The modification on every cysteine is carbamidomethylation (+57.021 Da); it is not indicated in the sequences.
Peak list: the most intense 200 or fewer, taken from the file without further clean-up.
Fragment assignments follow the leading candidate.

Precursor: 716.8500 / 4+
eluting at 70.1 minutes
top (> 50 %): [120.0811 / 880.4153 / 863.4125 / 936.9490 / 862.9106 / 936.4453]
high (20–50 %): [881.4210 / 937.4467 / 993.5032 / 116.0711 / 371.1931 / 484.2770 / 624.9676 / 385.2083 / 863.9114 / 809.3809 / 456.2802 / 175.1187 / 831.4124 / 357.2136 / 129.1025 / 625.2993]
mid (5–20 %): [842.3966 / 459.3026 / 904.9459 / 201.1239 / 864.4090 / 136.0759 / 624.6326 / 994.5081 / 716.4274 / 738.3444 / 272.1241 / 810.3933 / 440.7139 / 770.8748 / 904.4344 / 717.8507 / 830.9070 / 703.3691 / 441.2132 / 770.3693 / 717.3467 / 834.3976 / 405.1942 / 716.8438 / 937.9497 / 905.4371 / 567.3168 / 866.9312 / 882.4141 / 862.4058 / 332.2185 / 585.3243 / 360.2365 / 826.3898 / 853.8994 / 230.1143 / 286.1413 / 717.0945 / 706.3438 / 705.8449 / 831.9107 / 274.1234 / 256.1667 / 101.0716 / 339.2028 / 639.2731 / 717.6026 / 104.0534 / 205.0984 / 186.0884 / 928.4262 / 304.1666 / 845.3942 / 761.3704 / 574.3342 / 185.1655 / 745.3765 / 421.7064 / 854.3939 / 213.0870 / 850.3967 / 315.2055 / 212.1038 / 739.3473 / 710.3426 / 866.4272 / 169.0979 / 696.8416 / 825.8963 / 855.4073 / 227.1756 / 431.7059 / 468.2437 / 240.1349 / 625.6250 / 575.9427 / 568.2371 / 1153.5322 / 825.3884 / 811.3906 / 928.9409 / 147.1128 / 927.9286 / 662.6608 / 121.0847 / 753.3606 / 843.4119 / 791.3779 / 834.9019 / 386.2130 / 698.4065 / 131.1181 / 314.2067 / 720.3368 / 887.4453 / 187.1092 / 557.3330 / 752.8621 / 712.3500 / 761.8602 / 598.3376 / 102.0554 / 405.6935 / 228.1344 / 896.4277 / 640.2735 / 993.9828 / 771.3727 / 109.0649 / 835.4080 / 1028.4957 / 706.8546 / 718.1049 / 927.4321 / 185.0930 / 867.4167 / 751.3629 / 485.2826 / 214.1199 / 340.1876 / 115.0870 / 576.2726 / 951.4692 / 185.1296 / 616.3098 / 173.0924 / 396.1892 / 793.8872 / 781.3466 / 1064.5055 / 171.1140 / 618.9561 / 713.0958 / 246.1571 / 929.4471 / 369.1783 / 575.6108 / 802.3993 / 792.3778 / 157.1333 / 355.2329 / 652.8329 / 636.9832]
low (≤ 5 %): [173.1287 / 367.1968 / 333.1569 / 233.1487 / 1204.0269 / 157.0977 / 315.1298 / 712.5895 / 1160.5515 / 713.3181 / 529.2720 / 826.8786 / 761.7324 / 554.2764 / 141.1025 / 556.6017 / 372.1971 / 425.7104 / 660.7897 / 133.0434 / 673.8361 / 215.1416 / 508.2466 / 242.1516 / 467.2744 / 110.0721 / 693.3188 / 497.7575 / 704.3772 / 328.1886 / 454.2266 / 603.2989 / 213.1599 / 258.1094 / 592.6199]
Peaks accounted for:
y1+	175.12
y3+	360.24
y4+	459.30
y5+	574.33
y6+	703.37
y7++	425.71
y8+	951.47
y12++	705.84
y13++	770.37
y14++	834.40
y14+++	556.60
y15++	862.91
y15+++	575.61
y16++	936.45
y16+++	624.63
y18++	1028.50
b5+	568.24
b6+	639.27
b7+	738.34
b8+	809.38
b8++	405.19
b9+	880.42
b9++	440.71
b10+	993.50
y12-H2O++	696.84
y13-H2O++	761.37
y13-NH3++	761.86
y14-CH4SO++	802.40
y14-H2O++	825.39
y14-NH3++	825.90
y15-CH4SO++	830.91
y15-H2O++	853.90
y16-H2O++	927.43
b2-H2O+	213.09
b7-H2O+	720.34
b8-H2O+	791.38
b8-H2O++	396.19
b9-H2O+	862.41
b9-H2O++	431.71
a1+	102.06
a7+	710.34
parent-H2O++++	712.35
parent-NH3++++	712.59
int(VG-CO)	129.10
int(VG)	157.10
int(AI-CO)	157.13
int(AV)	171.11
int(TA)	173.09
int(AI)	185.13
int(GQ)	186.09
int(FG)	205.10
int(QE-CO)	230.11
int(AVA)	242.15
int(AAI)	256.17
int(QE)	258.11
int(DVG)	272.12
int(GQE)	315.13
int(FGQ)	333.16
int(VAAI)	355.23
int(EAVA)	371.19
imm Q	101.07
imm M	104.05
imm H	110.07
imm F	120.08
imm F 13C	121.08
int(EAVA) 13C	372.20
b8++ 13C	405.69
b9++ 13C	441.21
y15+++ 13C	575.94
y15+++ 13C2	576.27
y16+++ 13C	624.97
y16+++ 13C2	625.30
b6+ 13C	640.27
y6+ 13C	704.38
y12++ 13C	706.34
b7+ 13C	739.35
y13++ 13C	770.87
y13++ 13C2	771.37
b8-H2O+ 13C	792.38
y15-CH4SO++ 13C	831.41
y15-CH4SO++ 13C2	831.91
y14++ 13C	834.90
y14++ 13C2	835.41
y15-H2O++ 13C	854.39
y15++ 13C	863.41
y15++ 13C2	863.91
y15++ 13C3	864.41
b9+ 13C	881.42
y16-H2O++ 13C	927.93
y16-H2O++ 13C2	928.43
y16++ 13C	936.95
y16++ 13C2	937.45
y16++ 13C3	937.95
b10+ 13C	994.51
Assignment: ETAHEAVAAIFGQEEKTTTM(ox)EDVGKR
Reliability: almost certain, 99%
Other candidates: none close
Modifications: oxidation on M20
Calculated mass: 2863.3658 Da
Precursor mass error: +1.8 ppm
Share of listed intensity explained: 61%
Bonds covered: 17 of 25
Species: Marchantia polymorpha
Neutral mass: 2863.371 Da

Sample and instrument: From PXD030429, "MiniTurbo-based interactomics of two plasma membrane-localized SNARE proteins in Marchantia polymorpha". Organism(s): Marchantia polymorpha. The sample was digested using trypsin. Acquisition: HCD on Q Exactive.